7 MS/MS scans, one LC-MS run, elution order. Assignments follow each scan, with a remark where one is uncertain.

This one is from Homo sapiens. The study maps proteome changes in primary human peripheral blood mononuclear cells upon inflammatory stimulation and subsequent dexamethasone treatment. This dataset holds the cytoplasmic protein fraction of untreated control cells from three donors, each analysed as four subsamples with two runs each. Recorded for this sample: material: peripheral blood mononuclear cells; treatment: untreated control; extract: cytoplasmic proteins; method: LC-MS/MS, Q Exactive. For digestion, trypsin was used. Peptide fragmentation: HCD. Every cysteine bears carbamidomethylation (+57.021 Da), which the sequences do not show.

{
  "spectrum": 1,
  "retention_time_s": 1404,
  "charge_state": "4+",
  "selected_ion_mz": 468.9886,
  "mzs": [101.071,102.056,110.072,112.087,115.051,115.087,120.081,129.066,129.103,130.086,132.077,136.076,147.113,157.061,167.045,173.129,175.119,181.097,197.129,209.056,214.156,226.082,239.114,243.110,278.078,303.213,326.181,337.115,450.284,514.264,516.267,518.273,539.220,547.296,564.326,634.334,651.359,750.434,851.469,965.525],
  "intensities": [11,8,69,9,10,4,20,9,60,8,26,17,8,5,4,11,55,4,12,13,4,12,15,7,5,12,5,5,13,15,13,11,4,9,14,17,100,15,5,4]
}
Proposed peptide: NQQITHAN[Deamidated]NTVSNFKR
Reliability: 0.40
Alternative assignments: NQQ[Deamidated]ITHANNTVSNFKR 0.30; NQQITHANN[Deamidated]TVSNFKR 0.25
The fragments leave the site open.
Peak labels, taking the likeliest candidate: 651.359 is y5, 110.072 is imm. H, 175.119 is y1, 120.081 is imm. F, 634.334 is y5-17, 750.434 is y6, 239.114 is internal TH, 564.326 is y4, 450.284 is y3, 226.082 is b2-17, 303.213 is y2, 101.071 is imm. Q, 112.087 is imm. R-17, 547.296 is y4-17, 243.110 is b2, 851.469 is y7, 326.181 is y5^2+, 965.525 is y8

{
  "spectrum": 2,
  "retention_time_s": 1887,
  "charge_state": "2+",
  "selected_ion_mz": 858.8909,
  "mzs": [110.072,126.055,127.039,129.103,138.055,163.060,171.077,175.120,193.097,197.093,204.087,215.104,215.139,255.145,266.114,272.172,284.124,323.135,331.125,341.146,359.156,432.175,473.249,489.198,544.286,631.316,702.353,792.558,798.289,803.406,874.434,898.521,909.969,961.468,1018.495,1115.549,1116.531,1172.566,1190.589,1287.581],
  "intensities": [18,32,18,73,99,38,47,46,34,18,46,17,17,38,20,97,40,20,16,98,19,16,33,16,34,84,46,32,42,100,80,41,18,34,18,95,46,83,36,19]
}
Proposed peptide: [Carbamyl]-ATSGANGPGSATASASNPR
Reliability: 0.90
Alternative assignments: none
Peak labels: 803.406 is y8, 272.172 is y2, 1115.549 is y12, 631.316 is y6, 1172.566 is y13, 874.434 is y9, 702.353 is y7, 175.120 is y1, 255.145 is y2-17, 961.468 is y10, 544.286 is y5, 473.249 is y4, 1018.495 is y11

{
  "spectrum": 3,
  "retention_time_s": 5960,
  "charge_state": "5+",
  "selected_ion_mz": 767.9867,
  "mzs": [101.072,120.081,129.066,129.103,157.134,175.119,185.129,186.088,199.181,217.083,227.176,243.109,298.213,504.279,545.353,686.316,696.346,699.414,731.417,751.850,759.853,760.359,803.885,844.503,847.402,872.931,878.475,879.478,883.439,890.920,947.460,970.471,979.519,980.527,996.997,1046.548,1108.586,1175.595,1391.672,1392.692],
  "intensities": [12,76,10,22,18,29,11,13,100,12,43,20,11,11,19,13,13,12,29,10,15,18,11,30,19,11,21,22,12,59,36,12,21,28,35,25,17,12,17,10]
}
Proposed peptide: LIAASSRPNQASSEGQFVVLSSSQSEESDLGEGGKKR
Reliability: 0.90
Alternative assignments: none
Peak labels: 199.181 is a2, 120.081 is imm. F, 890.920 is y17^2+, 227.176 is b2, 947.460 is y18^2+, 996.997 is y19^2+, 844.503 is y8, 731.417 is y7, 175.119 is y1, 1046.548 is y10, 243.109 is internal NQ, 545.353 is y5, 847.402 is y16^2+, 157.134 is internal IA-28, 760.359 is y14^2+, 1391.672 is y13, 696.346 is y13^2+, 186.088 is internal GQ, 101.072 is imm. Q, 699.414 is b7, 1175.595 is y11, 217.083 is internal SE, 185.129 is internal IA, 803.885 is y15^2+, 298.213 is b3, 872.931 is b17^2+, 751.850 is y14-17^2+

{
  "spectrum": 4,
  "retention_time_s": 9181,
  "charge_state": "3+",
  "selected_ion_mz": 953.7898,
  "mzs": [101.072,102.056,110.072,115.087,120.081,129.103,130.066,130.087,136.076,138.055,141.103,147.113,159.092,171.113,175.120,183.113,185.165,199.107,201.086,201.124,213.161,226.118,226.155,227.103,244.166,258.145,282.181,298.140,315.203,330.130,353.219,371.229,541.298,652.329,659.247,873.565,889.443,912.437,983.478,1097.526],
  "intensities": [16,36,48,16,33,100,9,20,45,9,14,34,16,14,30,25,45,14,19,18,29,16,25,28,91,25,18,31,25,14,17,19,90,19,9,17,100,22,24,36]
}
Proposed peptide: VLSAVTYAVDDEEAAEVNANEQPEAPK
Reliability: 0.90
Alternative assignments: none
Peak labels: 129.103 is y1-18, 244.166 is y2, 541.298 is y5, 136.076 is imm. Y, 185.165 is a2, 1097.526 is y10, 102.056 is imm. E, 147.113 is y1, 298.140 is internal PEA, 213.161 is b2, 227.103 is internal PE, 226.155 is y2-18, 258.145 is internal SAV, 315.203 is y3, 183.113 is internal LS-18, 983.478 is y9, 912.437 is y8, 130.087 is y1-17, 371.229 is b4, 201.086 is internal EA, 652.329 is y6-17, 282.181 is b3-18, 201.124 is internal LS, 353.219 is b4-18, 226.118 is internal QP, 101.072 is imm. Q, 171.113 is internal AV, 330.130 is internal VDD, 199.107 is internal PE-28

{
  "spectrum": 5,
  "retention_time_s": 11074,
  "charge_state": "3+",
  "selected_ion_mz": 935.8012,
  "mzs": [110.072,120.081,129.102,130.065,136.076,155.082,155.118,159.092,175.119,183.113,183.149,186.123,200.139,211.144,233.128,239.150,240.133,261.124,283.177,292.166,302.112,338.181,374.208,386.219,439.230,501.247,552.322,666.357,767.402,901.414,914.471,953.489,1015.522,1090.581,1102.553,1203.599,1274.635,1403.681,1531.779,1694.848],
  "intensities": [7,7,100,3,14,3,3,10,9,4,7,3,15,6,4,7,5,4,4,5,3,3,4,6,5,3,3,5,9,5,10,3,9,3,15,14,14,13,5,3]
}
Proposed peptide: AKWDTANNPLYKEATSTFTNITYR
Reliability: 0.99
Alternative assignments: none
Peak labels: 200.139 is b2, 1102.553 is y9, 136.076 is imm. Y, 1203.599 is y10, 1403.681 is y12, 159.092 is imm. W, 914.471 is y7, 767.402 is y6, 1015.522 is y8, 175.119 is y1, 120.081 is imm. F, 183.149 is internal PL-28, 386.219 is b3, 211.144 is internal PL, 901.414 is b8, 439.230 is y3, 666.357 is y5, 292.166 is internal YK, 374.208 is internal PLY, 183.113 is b2-17, 302.112 is internal WD, 1694.848 is y14, 501.247 is b4, 338.181 is y2

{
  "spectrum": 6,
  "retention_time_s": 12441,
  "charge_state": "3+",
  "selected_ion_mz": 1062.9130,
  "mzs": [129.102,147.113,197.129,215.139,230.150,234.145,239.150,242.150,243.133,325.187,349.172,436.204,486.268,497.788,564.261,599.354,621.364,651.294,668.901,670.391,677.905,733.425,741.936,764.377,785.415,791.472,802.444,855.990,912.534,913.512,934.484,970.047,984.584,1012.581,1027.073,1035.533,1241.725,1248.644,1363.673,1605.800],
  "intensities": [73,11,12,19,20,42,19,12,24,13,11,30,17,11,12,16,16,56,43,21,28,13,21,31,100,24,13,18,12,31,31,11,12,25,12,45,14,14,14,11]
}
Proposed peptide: VRTELADKVTKLQVELDNVTGLLSQSDSK
Reliability: 0.99
Alternative assignments: none
Peak labels: 785.415 is b7, 129.102 is y1-18, 651.294 is y6, 1035.533 is y10, 668.901 is b12-18^2+, 234.145 is y2, 764.377 is y7, 913.512 is b8, 934.484 is y9, 436.204 is y4, 677.905 is b12^2+, 1012.581 is b9, 243.133 is internal EL, 791.472 is b14^2+, 741.936 is b13^2+, 670.391 is b6, 230.150 is internal TK, 239.150 is b2-17, 215.139 is internal EL-28, 855.990 is b15^2+, 486.268 is b4, 621.364 is b11^2+, 599.354 is b5, 1241.725 is b11, 1363.673 is y13, 1248.644 is y12, 733.425 is b13-17^2+, 564.261 is y5, 242.150 is internal LQ, 912.534 is b16^2+, 984.584 is a9, 1027.073 is b18^2+, 1605.800 is y15, 147.113 is y1, 970.047 is b17^2+, 497.788 is b9-18^2+, 349.172 is y3

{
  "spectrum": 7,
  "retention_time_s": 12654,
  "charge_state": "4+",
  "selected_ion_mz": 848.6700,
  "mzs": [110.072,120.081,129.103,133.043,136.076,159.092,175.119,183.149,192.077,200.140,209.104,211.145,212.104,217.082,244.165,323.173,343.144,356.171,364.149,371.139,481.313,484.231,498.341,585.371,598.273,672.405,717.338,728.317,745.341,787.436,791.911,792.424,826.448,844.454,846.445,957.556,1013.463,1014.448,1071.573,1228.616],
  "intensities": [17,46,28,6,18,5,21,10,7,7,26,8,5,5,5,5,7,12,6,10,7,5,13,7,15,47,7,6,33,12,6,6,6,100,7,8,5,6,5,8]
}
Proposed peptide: AHFQNFPNGVTDFIKSECLNNIGDSSPLIR via the M+1 peak
Reliability: 0.80
Alternative assignments: AHFQNFPN[Deamidated]GVTDFIKSECLNNIGDSSPLIR 0.05
The 1 Da shift has two readings: isotope or deamidation.
Peak labels, taking the likeliest candidate: 844.454 is y8, 672.405 is y6, 120.081 is imm. F, 745.341 is b6, 209.104 is b2, 175.119 is y1, 110.072 is imm. H, 598.273 is b5, 498.341 is y4, 787.436 is y7, 356.171 is b3, 183.149 is internal PL-28, 211.145 is internal PL, 585.371 is y5, 481.313 is y4-17, 826.448 is y8-18, 728.317 is b6-17, 364.149 is internal TDF, 133.043 is imm. C(cam), 212.104 is internal PN, 217.082 is internal TD, 1071.573 is y10, 1013.463 is b9, 484.231 is b4